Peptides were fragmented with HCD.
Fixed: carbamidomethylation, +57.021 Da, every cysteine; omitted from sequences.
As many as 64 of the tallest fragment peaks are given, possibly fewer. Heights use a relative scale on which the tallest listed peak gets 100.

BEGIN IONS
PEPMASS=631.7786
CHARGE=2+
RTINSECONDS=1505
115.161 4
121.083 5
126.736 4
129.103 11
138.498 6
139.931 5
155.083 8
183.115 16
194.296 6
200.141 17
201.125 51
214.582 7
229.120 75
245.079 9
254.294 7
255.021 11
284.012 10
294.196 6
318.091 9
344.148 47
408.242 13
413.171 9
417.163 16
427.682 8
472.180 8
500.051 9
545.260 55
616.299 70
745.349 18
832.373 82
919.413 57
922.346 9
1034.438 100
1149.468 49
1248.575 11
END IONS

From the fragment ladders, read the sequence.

Precursor: m/z 631.7786; charge: 2+; neutral mass: 1261.543 Da.

y ions: C-terminus first, starting mass water plus a proton (19.018):
y? 417.163: +398.145 = an open gap
y? 545.260: +128.097 = K
y? 616.299: +71.039 = A
y? 745.349: +129.050 = E
y? 832.373: +87.024 = S
y? 919.413: +87.040 = S
y? 1034.438: +115.025 = D
y? 1149.468: +115.030 = D
MH+ minus the last y ion: 113.08 = L/I

b series, reading in from the N-terminus, initial value a proton (1.007):
b2 229.120: +228.113 = tentatively D + L/I, or E + V, or M + P, order unknown
b3 344.148: +115.028 = D

The steps fix LDDSSEAK{398.145}, where a mass stands for residues that they leave open. L stands for leucine or isoleucine, which have the same mass.

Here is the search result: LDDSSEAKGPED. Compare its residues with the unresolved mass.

- GPED: calculated 398.144, observed 398.145
Its calculated mass is 1261.531 Da, and the precursor gives 1261.543.

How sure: very high, 99%
Fragment annotation:
- y10, 1034.438
- y8, 832.373
- b2, 229.120
- y6, 616.299
- y9, 919.413
- y5, 545.260
- a2, 201.125
- y11, 1149.468
- b3, 344.148
- y7, 745.349
- int(AK), 200.141
- y4, 417.163
- b4-18, 413.171
- y2-18, 245.079
- int(GP), 155.083